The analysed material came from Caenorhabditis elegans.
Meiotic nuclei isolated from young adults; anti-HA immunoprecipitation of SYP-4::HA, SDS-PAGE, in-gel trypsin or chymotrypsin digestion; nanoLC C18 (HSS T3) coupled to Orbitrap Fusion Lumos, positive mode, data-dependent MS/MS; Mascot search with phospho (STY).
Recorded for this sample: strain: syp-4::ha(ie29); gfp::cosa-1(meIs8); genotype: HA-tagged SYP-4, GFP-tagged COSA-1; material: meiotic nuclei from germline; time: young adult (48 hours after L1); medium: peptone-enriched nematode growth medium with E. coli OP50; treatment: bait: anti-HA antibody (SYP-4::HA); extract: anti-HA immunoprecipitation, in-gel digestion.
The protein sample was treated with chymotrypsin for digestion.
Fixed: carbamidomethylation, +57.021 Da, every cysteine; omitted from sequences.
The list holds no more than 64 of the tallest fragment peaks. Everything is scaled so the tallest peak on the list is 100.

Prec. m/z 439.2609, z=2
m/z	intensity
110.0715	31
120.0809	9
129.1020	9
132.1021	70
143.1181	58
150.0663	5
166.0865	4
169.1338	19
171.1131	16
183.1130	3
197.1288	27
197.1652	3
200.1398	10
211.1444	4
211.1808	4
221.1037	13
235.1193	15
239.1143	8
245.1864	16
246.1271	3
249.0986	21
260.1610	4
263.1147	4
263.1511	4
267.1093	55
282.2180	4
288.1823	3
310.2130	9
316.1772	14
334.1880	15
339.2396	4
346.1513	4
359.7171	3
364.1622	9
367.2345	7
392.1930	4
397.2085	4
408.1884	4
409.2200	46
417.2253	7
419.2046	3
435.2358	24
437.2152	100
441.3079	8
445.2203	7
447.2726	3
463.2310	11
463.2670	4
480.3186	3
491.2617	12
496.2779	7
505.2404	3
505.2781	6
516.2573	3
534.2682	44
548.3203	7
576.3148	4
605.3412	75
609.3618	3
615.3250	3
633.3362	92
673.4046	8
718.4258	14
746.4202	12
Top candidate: GIEHPVIL (0.90); else EHGIPVII (0.05)
More than one peptide fits the precursor and some of the fragments.
Modifications: none | Formula: C41H68N10O11 | Theoretical neutral mass: 876.5069 Da | Precursor mass error: +0.4 ppm | Residues whose order the peaks leave open: G1-I2, E3-H4
Fragment ions (first sequence): 110.0715 is imm(H), 132.1021 is y1, 143.1181 is a2, 169.1338 is internal-PV-CO, 171.1131 is b2, 197.1288 is internal-PV, 235.1193 is internal-HP, 239.1143 is internal-EH-CO, 245.1864 is y2, 249.0986 is internal-EH-H2O, 267.1093 is internal-EH, 310.2130 is internal-PVI, 334.1880 is internal-HPV, 346.1513 is internal-EHP-H2O, 364.1622 is internal-EHP, 409.2200 is a4, 419.2046 is b4-H2O, 437.2152 is b4, 441.3079 is y4, 447.2726 is internal-HPVI, 463.2310 is internal-EHPV, 516.2573 is b5-H2O, 534.2682 is b5, 605.3412 is a6, 615.3250 is b6-H2O, 633.3362 is b6, 718.4258 is a7, 746.4202 is b7